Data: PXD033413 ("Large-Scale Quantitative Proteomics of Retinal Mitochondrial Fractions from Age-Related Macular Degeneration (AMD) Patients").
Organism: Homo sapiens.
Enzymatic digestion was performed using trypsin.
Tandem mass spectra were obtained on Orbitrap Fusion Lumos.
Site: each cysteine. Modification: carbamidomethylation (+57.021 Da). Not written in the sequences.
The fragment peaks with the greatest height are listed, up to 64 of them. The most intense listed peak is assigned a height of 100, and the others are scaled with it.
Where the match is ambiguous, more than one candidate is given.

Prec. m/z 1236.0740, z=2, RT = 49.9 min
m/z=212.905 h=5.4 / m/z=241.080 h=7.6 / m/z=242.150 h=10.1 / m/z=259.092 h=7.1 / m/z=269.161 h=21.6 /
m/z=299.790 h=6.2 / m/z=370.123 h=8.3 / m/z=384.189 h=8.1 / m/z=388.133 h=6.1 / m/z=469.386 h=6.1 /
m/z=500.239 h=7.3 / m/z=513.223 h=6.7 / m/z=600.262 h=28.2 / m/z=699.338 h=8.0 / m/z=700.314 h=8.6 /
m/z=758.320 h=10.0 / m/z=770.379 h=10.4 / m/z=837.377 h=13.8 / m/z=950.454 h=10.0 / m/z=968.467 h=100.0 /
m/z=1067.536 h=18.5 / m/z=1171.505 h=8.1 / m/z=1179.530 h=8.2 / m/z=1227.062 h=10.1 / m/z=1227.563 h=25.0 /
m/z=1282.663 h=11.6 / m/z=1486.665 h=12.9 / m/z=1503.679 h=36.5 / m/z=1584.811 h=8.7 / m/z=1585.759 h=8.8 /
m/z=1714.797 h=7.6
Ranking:
* LQEEEEESNTSKVPTAVSEDHL (very strong)
PTMs: none
Molecular formula: C102H163N27O44
Monoisotopic mass: 2470.1347 Da
Precursor mass error: -0.5 ppm
Share of listed intensity explained: 78%
Bonds covered: 10 of 21
Order not shown by the fragments: E7-T10, S11-K12, P14-V17, S18-E19, H21-L22
Identified fragments: EE-18 internal 241.08 | b2 242.15 | EE internal 259.09 | y2 269.16 | EEE-18 internal 370.12 | y3 384.19 | EEE internal 388.13 | b4 500.24 | y5 600.26 | b6 758.32 | y9-18 950.45 | y9 968.47 | y10 1067.54 | y21^2 1179.53 | precursor-18^2 1227.06 | precursor-17^2 1227.56 | y12 1282.66 | b13-17 1486.67 | b13 1503.68